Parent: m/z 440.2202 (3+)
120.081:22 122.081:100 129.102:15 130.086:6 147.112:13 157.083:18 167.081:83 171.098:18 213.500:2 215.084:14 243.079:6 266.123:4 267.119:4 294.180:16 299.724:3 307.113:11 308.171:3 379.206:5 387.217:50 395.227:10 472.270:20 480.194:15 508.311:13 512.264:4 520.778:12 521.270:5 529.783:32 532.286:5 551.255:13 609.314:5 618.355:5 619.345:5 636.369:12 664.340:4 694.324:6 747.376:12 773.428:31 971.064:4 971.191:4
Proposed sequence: EMDGIHQLTFK
P(correct): 99%
Modified residues: none; Molecular formula: C58H91N15O18S; Matched intensity: 47%; Bonds covered: 8 of 10; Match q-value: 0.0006; Observed mass: 1317.639 Da
Explained peaks: 120.081 is immonium F, 129.102 is y_1-H2O, 130.086 is y_1-NH3, 147.112 is y_1, 243.079 is b_2-H2O, 266.123 is HQ internal, 294.180 is y_2, 308.171 is GIH internal, 379.206 is IHQ internal, 387.217 is y_6^2+, 395.227 is y_3, 472.270 is y_8^2+, 508.311 is y_4, 520.778 is y_9-H2O^2+, 521.270 is y_9-NH3^2+, 529.783 is y_9^2+, 618.355 is y_5-H2O, 619.345 is y_5-NH3, 636.369 is y_5, 773.428 is y_6

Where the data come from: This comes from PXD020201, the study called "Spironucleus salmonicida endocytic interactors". The origin of the sample is Spironucleus salmonicida. Native anti-HA co-immunoprecipitation from wild-type and HA-CHC transgenic S. salmonicida trophozoites without cross-linking; SDS-PAGE, Instant blue staining, in-gel trypsin digestion; label-free LC-MS/MS on Orbitrap Fusion Lumos; Scaffold spectral-count filtering. The sample: extract: native anti-HA co-immunoprecipitation eluate. The sample was digested using trypsin. The experiment used Orbitrap Fusion Lumos as its mass spectrometer.